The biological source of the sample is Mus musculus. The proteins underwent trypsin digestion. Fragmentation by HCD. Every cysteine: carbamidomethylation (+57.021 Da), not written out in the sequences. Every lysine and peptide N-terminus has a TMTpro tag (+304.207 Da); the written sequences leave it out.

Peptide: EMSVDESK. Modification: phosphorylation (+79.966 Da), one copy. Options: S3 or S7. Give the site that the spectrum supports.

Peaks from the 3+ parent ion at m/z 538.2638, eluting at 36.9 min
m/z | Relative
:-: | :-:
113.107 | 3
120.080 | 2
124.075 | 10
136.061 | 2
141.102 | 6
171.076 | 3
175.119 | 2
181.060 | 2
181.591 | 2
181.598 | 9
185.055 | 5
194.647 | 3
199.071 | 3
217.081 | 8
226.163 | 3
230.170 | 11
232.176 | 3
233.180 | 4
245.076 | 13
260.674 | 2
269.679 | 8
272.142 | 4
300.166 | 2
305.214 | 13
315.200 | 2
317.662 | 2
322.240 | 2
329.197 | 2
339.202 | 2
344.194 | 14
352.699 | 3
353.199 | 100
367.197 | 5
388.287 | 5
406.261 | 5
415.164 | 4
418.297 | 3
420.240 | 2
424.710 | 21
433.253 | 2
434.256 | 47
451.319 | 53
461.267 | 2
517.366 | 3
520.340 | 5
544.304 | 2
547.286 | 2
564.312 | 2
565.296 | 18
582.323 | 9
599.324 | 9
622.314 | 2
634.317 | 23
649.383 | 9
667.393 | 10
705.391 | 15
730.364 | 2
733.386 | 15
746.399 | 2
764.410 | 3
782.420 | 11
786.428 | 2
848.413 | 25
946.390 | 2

What is seen for y2++ at 269.679, y3 at 667.393 and y4 at 782.420 fits S3 and does not fit S7. The peptide is EMS[Phospho]VDESK, with the modification on S3.

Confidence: 99%
Assigned peaks:
199.07,internal ES-H2O
217.08,internal ES
226.16,y1++
245.08,internal DE
260.67,y2-H2O++
269.68,y2++
305.21,cleaved tag
406.26,a1
434.26,b1
451.32,y1
520.34,y2-H2O
547.29,b2-H2O
565.30,b2
634.32,b3-H3PO4
649.38,y3-H2O
667.39,y3
733.39,b4-H3PO4
764.41,y4-H2O
782.42,y4
848.41,b5-H3PO4
946.39,b5